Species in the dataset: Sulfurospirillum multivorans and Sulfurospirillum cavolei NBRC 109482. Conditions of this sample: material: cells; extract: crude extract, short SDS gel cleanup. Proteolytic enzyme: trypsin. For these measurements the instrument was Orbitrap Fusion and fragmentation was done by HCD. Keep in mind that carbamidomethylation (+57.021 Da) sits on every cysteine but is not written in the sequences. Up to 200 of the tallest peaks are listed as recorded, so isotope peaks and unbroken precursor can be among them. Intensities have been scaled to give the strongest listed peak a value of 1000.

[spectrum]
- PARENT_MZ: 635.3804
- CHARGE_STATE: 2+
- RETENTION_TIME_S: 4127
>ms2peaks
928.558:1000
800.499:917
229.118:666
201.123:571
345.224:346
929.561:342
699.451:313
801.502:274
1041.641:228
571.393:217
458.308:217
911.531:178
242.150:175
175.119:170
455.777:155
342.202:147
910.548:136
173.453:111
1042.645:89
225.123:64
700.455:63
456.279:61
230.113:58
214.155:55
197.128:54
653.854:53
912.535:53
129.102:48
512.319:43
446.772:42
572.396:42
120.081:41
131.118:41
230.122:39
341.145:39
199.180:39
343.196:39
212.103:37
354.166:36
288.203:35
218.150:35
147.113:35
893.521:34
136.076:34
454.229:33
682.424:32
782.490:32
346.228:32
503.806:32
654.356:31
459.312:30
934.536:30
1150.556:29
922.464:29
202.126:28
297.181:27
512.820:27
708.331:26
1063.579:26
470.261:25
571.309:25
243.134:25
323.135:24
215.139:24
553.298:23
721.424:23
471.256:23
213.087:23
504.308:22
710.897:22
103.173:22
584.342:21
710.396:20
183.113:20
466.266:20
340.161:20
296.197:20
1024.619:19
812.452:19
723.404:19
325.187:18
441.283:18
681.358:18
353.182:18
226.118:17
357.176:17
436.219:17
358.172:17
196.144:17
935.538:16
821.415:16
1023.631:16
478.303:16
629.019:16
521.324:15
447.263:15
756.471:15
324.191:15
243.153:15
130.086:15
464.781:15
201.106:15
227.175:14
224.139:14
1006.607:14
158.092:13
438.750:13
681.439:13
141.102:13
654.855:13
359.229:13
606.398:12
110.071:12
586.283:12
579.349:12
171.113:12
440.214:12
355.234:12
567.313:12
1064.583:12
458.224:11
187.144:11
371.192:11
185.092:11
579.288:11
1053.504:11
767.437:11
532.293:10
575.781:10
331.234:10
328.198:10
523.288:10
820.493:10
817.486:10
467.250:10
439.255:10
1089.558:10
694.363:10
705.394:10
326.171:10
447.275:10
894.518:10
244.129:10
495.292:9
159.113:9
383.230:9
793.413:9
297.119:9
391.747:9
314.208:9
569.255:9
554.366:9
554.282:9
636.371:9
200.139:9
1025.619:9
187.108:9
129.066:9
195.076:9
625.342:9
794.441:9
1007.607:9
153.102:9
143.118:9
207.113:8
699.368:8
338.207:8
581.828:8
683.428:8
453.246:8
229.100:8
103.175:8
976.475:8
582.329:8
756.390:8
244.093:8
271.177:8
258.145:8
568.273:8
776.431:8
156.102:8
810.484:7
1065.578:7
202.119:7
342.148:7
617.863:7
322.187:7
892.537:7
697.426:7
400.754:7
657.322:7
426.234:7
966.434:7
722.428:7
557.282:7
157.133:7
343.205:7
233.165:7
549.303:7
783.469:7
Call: DLIQTQLLGIR, probability 0.99
Elemental formula: C56H100N16O17 | Calculated monoisotopic mass: 1268.7452 Da | Precursor error: +0.8 ppm | Share of listed intensity explained: 74% | Backbone bonds with an ion: 9 of 10 | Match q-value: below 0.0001 | From protein: FixG-like membrane-integral 4Fe4S cluster protein (SMUL_0139, A0AA86AIP3) | Species: Sulfurospirillum multivorans | Precursor neutral mass: 1268.746 Da | Order not fixed by the main ion series: D1-L2
What each peak is: {"143.118": "internal-LG-CO", "158.092": "y1-NH3", "171.113": "internal-LG", "175.119": "y1", "199.180": "internal-LI-CO", "201.123": "a2", "202.119": "internal-QT-CO", "202.126": "a2 isotope", "212.103": "internal-QT-H2O", "227.175": "internal-LI", "229.118": "b2", "230.113": "internal-QT", "230.122": "b2 isotope", "271.177": "y2-NH3", "288.203": "y2", "314.208": "a3", "324.191": "b3-H2O", "325.187": "internal-IQT-H2O", "328.198": "y3-NH3", "340.161": "internal-QTQ-H2O", "342.202": "b3", "343.196": "internal-IQT", "343.205": "b3 isotope", "345.224": "y3", "346.228": "y3 isotope", "355.234": "internal-LIQ", "358.172": "internal-QTQ", "391.747": "y7-H2O 2+", "400.754": "y7 2+", "441.283": "y4-NH3", "455.777": "y8-H2O 2+", "456.279": "internal-LIQT", "458.308": "y4", "459.312": "y4 isotope", "464.781": "y8 2+", "470.261": "b4", "471.256": "internal-IQTQ", "512.319": "y9-H2O 2+", "512.820": "y9-H2O 2+ isotope", "521.324": "y9 2+", "553.298": "b5-H2O", "554.282": "b5-NH3", "554.366": "y5-NH3", "571.309": "b5", "571.393": "y5", "572.396": "y5 isotope", "681.358": "b6-H2O", "682.424": "y6-NH3", "683.428": "y6-NH3 isotope", "699.368": "b6", "699.451": "y6", "700.455": "y6 isotope", "782.490": "y7-H2O", "783.469": "y7-NH3", "794.441": "b7-H2O", "800.499": "y7", "801.502": "y7 isotope", "812.452": "b7", "910.548": "y8-H2O", "911.531": "y8-NH3", "912.535": "y8-NH3 isotope", "928.558": "y8", "929.561": "y8 isotope", "1023.631": "y9-H2O", "1024.619": "y9-NH3", "1025.619": "y9-NH3 isotope", "1041.641": "y9", "1042.645": "y9 isotope"}
Probably co-isolated: QLELIGSVENVDKFIAK [z=3] - y1 147.113, y2 218.150, b2 242.150, y3 331.234, b3 371.192, y4 478.303, y5 606.398, y6 721.424, y7 820.493, y8 934.536, y9 1063.579